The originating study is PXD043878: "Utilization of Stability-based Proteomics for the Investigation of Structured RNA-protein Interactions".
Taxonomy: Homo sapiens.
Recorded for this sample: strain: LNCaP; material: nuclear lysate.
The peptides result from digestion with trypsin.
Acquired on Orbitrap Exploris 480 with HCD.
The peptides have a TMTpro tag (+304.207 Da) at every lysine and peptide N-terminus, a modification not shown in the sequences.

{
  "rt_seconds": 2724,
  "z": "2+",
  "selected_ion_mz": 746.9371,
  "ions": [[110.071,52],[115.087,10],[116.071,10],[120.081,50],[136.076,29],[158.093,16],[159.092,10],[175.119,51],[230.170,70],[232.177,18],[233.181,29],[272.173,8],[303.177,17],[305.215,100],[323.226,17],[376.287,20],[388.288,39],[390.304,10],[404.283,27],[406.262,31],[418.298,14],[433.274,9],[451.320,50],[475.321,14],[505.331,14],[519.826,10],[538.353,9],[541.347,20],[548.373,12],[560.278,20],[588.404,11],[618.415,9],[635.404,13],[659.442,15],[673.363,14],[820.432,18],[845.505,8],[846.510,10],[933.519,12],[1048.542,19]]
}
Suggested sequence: VFFEQSK
Match probability: 0.60
Competing matches: TAETRLTLQR - 0.05
More than one sequence is compatible with the scan.
Measured neutral mass: 1491.860 Da
Peak labels for the leading candidate: cleaved tag (305.215) | y(1) (451.320) | immonium F (120.081) | b(1) (404.283) | a(1) (376.287) | y(2) (538.353)